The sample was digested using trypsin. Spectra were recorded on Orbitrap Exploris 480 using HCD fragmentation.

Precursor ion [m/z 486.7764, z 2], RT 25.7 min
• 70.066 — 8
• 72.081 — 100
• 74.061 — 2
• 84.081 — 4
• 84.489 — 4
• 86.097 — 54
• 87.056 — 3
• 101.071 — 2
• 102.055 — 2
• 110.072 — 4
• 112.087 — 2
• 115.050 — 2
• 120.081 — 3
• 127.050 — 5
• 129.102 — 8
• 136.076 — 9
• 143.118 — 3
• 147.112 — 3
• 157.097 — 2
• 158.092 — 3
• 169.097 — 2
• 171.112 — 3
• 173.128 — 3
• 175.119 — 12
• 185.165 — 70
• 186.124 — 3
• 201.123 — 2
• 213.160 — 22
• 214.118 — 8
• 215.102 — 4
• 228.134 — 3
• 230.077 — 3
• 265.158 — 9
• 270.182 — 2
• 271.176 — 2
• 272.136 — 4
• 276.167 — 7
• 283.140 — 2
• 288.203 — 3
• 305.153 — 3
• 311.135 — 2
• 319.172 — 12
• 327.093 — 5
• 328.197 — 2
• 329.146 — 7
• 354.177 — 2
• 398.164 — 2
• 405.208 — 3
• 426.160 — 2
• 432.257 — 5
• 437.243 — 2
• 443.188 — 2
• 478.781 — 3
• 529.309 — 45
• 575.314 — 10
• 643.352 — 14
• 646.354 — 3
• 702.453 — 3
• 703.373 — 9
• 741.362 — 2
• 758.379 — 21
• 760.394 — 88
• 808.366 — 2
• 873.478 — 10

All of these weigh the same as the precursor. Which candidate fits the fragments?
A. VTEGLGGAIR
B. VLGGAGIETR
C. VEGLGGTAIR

Candidate B. Count the b and y ions that match: 5 for A, 11 for B and 4 for C.

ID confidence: 99%
Peak annotations:
72.08  immonium V
74.06  immonium T
86.10  immonium L/I
102.06  immonium E
112.09  immonium R-NH3
143.12  LG-CO internal
158.09  y1-NH3
171.11  LG internal
175.12  y1
185.17  a2
213.16  b2
228.13  LGG internal
270.18  b3
276.17  y2
405.21  y3
437.24  y9²⁺
575.31  y5
646.35  y6
703.37  y7
760.39  y8
873.48  y9
Probably co-isolated: GGVDNPLGSR (2+), giving b2 115.05, b3 214.12, y3 319.17, b4 329.15, y4 432.26, b5 443.19, y5 529.31, y6 643.35, y7 758.38